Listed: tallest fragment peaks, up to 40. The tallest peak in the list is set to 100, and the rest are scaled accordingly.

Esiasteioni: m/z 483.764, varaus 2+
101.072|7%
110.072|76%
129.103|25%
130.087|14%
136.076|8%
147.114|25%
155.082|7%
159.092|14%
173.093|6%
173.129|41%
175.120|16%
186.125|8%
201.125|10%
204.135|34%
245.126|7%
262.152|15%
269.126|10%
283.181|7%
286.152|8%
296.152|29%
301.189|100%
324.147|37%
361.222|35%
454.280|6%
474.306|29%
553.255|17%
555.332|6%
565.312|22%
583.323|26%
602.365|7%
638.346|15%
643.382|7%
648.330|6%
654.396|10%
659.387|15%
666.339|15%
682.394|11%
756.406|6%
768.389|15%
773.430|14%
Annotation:
301.189 y3
110.072 immonium H
324.147 b2
204.135 y2
296.152 a2
147.114 y1
129.103 y1-H2O
553.255 b5
666.339 b6
638.346 a6
130.087 y1-NH3
159.092 immonium W
186.125 y2-H2O
643.382 y7
155.082 internal PG
173.093 internal TA
648.330 b6-H2O
Top hit: HWTAGIPGK
P(correct): 0.99
Other candidates: none
Modifications: none | Chemical formula: C45H67N13O11 | Monoisotopic mass: 965.5083 Da | Explained intensity: 57% | Backbone bonds with an ion: 5 of 8 | Source protein: SUMO-conjugating enzyme UBC9 (UBC9, Q5A339) | Position in protein: 100-108 | Measured neutral mass: 965.513 Da | Stretches of unproven order: H1-W2, T3-G5

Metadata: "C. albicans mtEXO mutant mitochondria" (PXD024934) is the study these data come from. Species of origin: Candida albicans. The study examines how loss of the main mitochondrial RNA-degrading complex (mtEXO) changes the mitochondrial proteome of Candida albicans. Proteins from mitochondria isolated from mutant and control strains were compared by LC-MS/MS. The sample: material: isolated mitochondria; extract: FASP trypsin digest. Digestion: trypsin. The peptide ions were fragmented by HCD; the mass spectrometer was LTQ Orbitrap Elite.